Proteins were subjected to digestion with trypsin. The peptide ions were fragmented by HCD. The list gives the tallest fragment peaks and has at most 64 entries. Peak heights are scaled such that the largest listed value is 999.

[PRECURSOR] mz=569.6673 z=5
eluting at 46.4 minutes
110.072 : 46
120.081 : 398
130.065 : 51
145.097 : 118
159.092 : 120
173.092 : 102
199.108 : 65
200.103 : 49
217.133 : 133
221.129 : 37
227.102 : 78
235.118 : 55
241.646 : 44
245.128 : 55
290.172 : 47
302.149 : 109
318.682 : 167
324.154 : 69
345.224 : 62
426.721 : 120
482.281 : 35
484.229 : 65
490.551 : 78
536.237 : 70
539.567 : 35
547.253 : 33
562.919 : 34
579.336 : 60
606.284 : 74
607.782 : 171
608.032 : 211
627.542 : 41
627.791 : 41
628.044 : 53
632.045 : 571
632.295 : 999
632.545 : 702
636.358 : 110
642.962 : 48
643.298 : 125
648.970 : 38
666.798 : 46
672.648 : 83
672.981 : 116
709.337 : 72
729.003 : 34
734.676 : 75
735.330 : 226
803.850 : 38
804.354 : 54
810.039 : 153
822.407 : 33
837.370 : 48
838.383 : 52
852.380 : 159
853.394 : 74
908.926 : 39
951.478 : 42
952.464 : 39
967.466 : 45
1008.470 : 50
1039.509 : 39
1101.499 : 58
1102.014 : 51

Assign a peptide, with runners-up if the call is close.
ATFPPEWAQLPHHDSYDSEGPHGLR, high

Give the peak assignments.
H immonium 110.072 | F immonium 120.081 | a2 145.097 | W immonium 159.092 | b2 173.092 | internal PE-CO 199.108 | internal AQ 200.103 | internal FP-CO 217.133 | internal PE 227.102 | internal PH 235.118 | y4(2+) 241.646 | internal FP 245.128 | y5(2+) 290.172 | b3-H2O 302.149 | y6(2+) 318.682 | internal PPE 324.154 | y3 345.224 | y8(2+) 426.721 | y4 482.281 | y9(2+) 484.229 | y13(3+) 490.551 | y14(3+) 536.237 | y5 579.336 | y16(3+) 606.284 | y6 636.358 | y17(3+) 648.970 | y12(2+) 666.798 | y18(3+) 672.648 | y18(3+) 13C 672.981 | y19(3+) 734.676 | y13(2+) 735.330 | y14(2+) 803.850 | y14(2+) 13C 804.354 | y21(3+) 810.039 | y15(2+) 852.380 | y16(2+) 908.926 | y9 967.466 | y18(2+) 1008.470 | y19(2+) 1101.499

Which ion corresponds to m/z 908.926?
mz=908.926; ion=y16(2+); description=the last 16 residues (LPHHDSYDSEGPHGLR), charge 2+

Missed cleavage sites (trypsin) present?
No, none.

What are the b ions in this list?
b2.

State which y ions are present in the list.
y3, y4, y5, y6, y8, y9, y12, y13, y14, y15, y16, y17, y18, y19 and y21.